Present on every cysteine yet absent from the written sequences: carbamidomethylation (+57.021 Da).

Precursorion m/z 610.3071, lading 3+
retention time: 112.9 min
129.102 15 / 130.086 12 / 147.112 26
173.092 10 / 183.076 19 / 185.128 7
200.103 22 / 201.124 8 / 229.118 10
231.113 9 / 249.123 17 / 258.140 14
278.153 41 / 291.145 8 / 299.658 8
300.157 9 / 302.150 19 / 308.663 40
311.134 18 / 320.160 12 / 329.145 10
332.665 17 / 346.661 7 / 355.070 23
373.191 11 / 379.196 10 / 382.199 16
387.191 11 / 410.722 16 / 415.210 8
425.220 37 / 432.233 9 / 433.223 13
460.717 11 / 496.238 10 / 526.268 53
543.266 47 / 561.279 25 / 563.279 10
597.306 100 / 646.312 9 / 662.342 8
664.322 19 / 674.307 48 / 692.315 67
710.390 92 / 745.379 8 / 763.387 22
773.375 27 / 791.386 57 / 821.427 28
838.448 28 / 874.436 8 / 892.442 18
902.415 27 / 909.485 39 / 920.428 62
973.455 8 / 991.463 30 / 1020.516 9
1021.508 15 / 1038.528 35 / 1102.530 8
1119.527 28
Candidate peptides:
- EFRQMVEAQLATFMK | 99%
Formula: C81H129N21O23S2
Theoretical neutral mass: 1827.9012 Da
Matched intensity: 84%
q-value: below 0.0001
From protein: Protein S100-A9 (S100a9, P31725)
Protein positions: 37-51
Species: Mus musculus
Residues whose order the peaks leave open: E1-R3
Fragment assignments: [(129.102, "y1-H2O"), (130.086, "y1-NH3"), (147.112, "y1"), (173.092, "int. AT"), (185.128, "int. LA"), (200.103, "int. AQ"), (201.124, "int. VE-CO"), (229.118, "int. VE"), (249.123, "a2"), (278.153, "y2"), (300.157, "int. VEA"), (302.150, "int. ATF-H2O"), (311.134, "int. EAQ-H2O"), (320.160, "int. ATF"), (329.145, "int. EAQ"), (346.661, "b5²⁺"), (387.191, "b6-H2O²⁺"), (410.722, "y7-H2O²⁺"), (415.210, "b3-H2O"), (425.220, "y3"), (432.233, "int. FRQ"), (433.223, "b3"), (460.717, "b7²⁺"), (496.238, "b8²⁺"), (526.268, "y4"), (543.266, "b4-H2O"), (561.279, "b4"), (563.279, "int. FRQM"), (597.306, "y5"), (664.322, "a5"), (674.307, "b5-H2O"), (692.315, "b5"), (710.390, "y6"), (763.387, "a6"), (773.375, "b6-H2O"), (791.386, "b6"), (821.427, "y7-NH3"), (838.448, "y7"), (902.415, "b7-H2O"), (909.485, "y8"), (920.428, "b7"), (973.455, "b8-H2O"), (991.463, "b8"), (1020.516, "y9-H2O"), (1021.508, "y9-NH3"), (1038.528, "y9"), (1119.527, "b9")]

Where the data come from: The analysed material came from Mus musculus. Frozen retinas ground in liquid nitrogen, lysed in SDC buffer, reduced with TCEP, alkylated with chloroacetamide, digested with Lys-C and trypsin, desalted on C18; label-free DDA LC-MS/MS on Q Exactive, MaxQuant/MaxLFQ quantification. Sample details: material: retina; genotype: Pde6b rd10 homozygous; health: retinitis pigmentosa model; time: postnatal day 38; setting: dark rearing to postnatal day 28, then cyclic light rearing for 9 days; sex: female. The protein sample was treated with trypsin for digestion. For these measurements the instrument was Q Exactive and fragmentation was done by HCD.